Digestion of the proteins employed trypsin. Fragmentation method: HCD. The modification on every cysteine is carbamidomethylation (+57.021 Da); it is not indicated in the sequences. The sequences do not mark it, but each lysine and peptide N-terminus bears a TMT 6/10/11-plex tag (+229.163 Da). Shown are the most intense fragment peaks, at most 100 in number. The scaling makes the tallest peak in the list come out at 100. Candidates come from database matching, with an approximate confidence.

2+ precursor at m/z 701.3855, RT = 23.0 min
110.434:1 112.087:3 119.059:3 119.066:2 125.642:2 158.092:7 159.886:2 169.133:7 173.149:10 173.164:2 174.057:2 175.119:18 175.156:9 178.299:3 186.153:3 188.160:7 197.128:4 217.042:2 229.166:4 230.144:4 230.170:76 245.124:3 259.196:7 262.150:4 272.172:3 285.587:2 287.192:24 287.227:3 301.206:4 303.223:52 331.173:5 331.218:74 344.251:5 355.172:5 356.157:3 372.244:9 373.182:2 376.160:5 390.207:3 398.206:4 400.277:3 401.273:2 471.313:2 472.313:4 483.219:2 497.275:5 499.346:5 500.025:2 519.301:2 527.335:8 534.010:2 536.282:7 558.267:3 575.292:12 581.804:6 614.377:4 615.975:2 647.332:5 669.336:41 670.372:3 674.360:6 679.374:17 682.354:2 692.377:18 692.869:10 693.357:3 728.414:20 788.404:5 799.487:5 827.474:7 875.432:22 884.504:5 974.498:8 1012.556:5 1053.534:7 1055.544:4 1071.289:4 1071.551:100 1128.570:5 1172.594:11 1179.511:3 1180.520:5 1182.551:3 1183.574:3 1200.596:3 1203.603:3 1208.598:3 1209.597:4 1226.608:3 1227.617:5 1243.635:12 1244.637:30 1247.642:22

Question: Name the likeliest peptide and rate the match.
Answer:
* TPVSNVGQQSR, 99%

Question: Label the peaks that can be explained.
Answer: 1071.55 is y(10) | 230.17 is tag ion | 331.22 is b(1) | 303.22 is a(1) | 875.43 is y(8) | 728.41 is b(5) | 175.12 is y(1) | 692.38 is p-H2O++ | 575.29 is y(5) | 692.87 is p-NH3++ | 527.34 is b(3) | 974.50 is y(9) | 827.47 is b(6) | 158.09 is y(1)-NH3 | 1053.53 is y(10)-H2O | 169.13 is int. PV-CO | 536.28 is y(10)++ | 674.36 is y(6) | 1012.56 is b(8) | 788.40 is y(7) | 799.49 is a(6) | 499.35 is a(3) | 884.50 is b(7) | 497.28 is int. PVSNV | 614.38 is b(4) | 398.21 is int. PVSN | 262.15 is y(2) | 197.13 is int. PV | 245.12 is y(2)-NH3 | 558.27 is y(5)-NH3 | 112.09 is imm R-NH3 | 390.21 is y(3) | 400.28 is a(2) | 373.18 is y(3)-NH3

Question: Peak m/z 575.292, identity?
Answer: The identity of the m/z 575.292 peak is y(5): the last 5 residues (GQQSR), charge 1+.

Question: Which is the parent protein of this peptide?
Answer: Protein TASOR 2 (Tasor2, Q5DTT3, Mus musculus), residues 1302 to 1312.

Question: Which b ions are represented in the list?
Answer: b1, b3, b4, b5, b6, b7 and b8.